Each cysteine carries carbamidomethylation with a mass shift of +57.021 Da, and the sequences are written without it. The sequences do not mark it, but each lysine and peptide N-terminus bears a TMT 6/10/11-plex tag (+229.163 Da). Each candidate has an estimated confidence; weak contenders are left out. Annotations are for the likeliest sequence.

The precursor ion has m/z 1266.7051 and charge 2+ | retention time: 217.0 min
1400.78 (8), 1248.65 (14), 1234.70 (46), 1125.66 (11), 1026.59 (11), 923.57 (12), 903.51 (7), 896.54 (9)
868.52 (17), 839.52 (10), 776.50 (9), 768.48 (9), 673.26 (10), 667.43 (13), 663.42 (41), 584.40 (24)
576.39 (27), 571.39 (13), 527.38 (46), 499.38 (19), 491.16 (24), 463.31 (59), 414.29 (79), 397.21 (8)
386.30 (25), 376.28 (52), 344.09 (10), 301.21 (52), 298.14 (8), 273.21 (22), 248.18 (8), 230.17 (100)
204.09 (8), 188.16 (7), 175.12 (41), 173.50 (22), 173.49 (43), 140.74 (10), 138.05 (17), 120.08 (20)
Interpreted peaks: {"175.12": "y1+ +R", "571.39": "y5+", "868.52": "y8+ +PAE", "1026.59": "y10+ +GT", "1125.66": "y11+ +V", "1400.78": "y14+ +GAF", "301.21": "b1+ +A", "414.29": "b2+ +L", "527.38": "b3+ +I", "584.40": "b4+ +G", "903.51": "b7+ +M[+15.9949]TA", "667.43": "b5-CH4SO+", "768.48": "b6-CH4SO+", "839.52": "b7-CH4SO+", "896.54": "b8-CH4SO+", "273.21": "a1+", "386.30": "a2+", "499.38": "a3+", "1234.70": "parent-CH4SO++", "298.14": "internal PAE", "397.21": "internal PAEV", "120.08": "Imm-F", "230.17": "whole tag"}
First choice: ALIGM[+15.9949]TAGATGAFVGTPAEVALIR
Certainty: very likely, 90%
Formula: C110[13C]4H191N28[15N]O33S; Theoretical neutral mass: 2531.3984 Da; Backbone bonds with an ion: 11 of 23; Stretches of unproven order: M5-A7, G8-T10, G11-F13, G15-T16, P17-E19, V20-I23

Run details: In terms of species, the sample is from Sus scrofa domesticus. Conditions of this sample: strain: Large White; material: myocardial tissue. Protease: trypsin. The spectra come from Orbitrap Fusion, and fragmentation was by HCD.